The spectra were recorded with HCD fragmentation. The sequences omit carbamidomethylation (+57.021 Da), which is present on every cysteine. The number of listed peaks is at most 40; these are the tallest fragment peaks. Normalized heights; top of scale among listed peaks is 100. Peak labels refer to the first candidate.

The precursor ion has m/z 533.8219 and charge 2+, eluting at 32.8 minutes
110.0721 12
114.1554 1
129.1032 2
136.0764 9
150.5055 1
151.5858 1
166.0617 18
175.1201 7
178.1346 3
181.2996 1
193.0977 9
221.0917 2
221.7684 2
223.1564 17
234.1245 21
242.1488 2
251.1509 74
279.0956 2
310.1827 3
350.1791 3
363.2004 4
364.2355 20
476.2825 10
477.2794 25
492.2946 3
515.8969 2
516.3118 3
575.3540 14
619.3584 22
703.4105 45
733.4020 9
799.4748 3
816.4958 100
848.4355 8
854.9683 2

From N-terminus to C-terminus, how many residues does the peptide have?
The peptide is 9 residues long.

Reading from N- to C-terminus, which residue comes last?
Arginine (R).

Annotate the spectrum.
175.1201 is y1 +R, 363.2004 is y3 +ST, 476.2825 is y4 +L, 575.3540 is y5 +V, 703.4105 is y6 +Q, 816.4958 is y7 +L, 477.2794 is y8²⁺ +H, 251.1509 is b2 +LH, 364.2355 is b3 +L, 492.2946 is b4 +Q, 799.4748 is y7-NH3, 223.1564 is a2, 242.1488 is internal LQ, 110.0721 is imm. H

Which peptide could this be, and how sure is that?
{"LHLQVLSTR": 0.99}

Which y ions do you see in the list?
y1, y3, y4, y5, y6, y7 and y8.

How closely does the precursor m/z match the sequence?
By calculation the m/z is 533.8220, which means an error of -0.2 ppm.